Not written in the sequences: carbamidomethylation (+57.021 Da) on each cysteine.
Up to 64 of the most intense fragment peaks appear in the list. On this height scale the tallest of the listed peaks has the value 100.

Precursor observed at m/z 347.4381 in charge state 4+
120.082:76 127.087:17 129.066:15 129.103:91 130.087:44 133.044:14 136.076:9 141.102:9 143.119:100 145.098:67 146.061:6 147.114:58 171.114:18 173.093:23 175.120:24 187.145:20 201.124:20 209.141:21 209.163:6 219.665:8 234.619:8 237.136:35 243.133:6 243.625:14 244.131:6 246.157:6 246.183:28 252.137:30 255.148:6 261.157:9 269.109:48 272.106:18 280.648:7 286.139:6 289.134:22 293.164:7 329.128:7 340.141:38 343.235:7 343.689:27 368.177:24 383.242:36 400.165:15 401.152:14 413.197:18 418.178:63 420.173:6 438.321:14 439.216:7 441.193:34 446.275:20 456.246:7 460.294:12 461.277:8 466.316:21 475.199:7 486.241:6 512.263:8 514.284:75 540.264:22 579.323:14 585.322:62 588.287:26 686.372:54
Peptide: CKELGITAMHVK (prob. 0.99)
Modified residues: only the fixed ones | Calculated monoisotopic mass: 1385.7159 Da | Error: +5.3 ppm | Explained intensity: 46% | Bonds covered: 9 of 11 | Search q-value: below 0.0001 | Residues the ladder does not order: C1-K2, L4-G5
Fragment matches:
y1-H2O	129.103
y1-NH3	130.087
a1	133.044
y1	147.114
y2	246.183
b2-NH3	272.106
b2	289.134
y5++	293.164
y6++	343.689
internal-MHV	368.177
y3	383.242
b3-H2O	400.165
b3-NH3	401.152
b3	418.178
internal-AMHV	439.216
internal-TAMH	441.193
y4	514.284
y5	585.322
b5	588.287
y6	686.372

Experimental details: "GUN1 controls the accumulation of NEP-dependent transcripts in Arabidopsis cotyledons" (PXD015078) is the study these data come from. organism=Arabidopsis thaliana. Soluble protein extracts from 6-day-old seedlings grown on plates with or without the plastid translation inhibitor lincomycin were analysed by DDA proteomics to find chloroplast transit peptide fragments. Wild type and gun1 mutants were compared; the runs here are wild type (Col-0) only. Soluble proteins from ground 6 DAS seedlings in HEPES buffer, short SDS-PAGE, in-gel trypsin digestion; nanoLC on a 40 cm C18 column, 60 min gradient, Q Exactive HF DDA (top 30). Proteolysis: trypsin.